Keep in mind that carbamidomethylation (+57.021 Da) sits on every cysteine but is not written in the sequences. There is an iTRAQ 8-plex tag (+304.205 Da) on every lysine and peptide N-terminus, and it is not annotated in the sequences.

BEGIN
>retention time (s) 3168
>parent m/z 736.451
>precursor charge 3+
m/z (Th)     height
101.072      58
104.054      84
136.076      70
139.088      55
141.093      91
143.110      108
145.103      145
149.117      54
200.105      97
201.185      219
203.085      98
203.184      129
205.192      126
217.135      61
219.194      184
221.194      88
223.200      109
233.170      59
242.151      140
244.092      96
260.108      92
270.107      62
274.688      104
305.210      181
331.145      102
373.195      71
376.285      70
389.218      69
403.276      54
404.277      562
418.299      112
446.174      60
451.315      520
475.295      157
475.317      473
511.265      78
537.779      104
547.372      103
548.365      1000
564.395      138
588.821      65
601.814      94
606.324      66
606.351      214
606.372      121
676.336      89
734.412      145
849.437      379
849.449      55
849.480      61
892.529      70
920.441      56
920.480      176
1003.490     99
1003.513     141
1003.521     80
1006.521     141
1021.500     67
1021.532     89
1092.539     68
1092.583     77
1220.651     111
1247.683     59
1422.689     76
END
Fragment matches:
m/z 451.315: y1
m/z 564.395: y2
m/z 418.299: b1
m/z 1006.521: b6
m/z 1247.683: b9
m/z 547.372: y2-17
m/z 305.210: tag ion
What it could be:
1. LTQTEELGALLAVLK: 90%
Modifications: only the fixed ones
Elemental formula: C86[13C]14H175N23[15N]2O29
Calculated monoisotopic mass: 2206.3398 Da
Explained intensity: 14%
Cleavages seen: 5 of 14
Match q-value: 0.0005
Protein: HEAT repeat-containing protein 6 (HEATR6, A0ABI7ZVD1)
Position in protein: 310-324
Measured neutral mass: 2206.331 Da
Residues whose order the peaks leave open: T2-E6, L7-A9, L10-V13

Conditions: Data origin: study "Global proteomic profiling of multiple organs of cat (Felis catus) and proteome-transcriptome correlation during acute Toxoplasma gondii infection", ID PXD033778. The sample material stems from Felis catus. Conditions of this sample: time: 7 days post-infection. Digestion enzyme: trypsin. What were the spectra measured on? TripleTOF 5600.